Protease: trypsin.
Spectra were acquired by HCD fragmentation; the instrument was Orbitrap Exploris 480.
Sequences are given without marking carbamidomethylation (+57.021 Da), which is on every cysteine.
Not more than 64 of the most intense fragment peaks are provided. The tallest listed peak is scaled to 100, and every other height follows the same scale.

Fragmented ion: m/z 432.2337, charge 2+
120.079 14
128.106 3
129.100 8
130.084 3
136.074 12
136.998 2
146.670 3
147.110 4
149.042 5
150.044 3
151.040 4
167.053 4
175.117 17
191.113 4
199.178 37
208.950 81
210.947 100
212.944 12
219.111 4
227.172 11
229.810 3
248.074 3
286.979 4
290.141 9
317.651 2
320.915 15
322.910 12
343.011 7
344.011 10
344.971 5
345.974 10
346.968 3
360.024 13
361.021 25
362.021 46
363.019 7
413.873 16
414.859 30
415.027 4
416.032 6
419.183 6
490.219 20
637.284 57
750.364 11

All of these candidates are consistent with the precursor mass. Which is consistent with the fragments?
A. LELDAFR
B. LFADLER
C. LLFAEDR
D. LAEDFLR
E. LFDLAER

LLFAEDR, option C. The number of matched b and y ions is 2 for A, 2 for B, 7 for C, 2 for D and 2 for E.

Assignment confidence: 0.99
Ions assigned: 175.12 [y1]; 290.14 [y2]; 419.18 [y3]; 490.22 [y4]; 637.28 [y5]; 750.36 [y6]; 227.17 [b2]; 199.18 [a2]; 120.08 [imm F]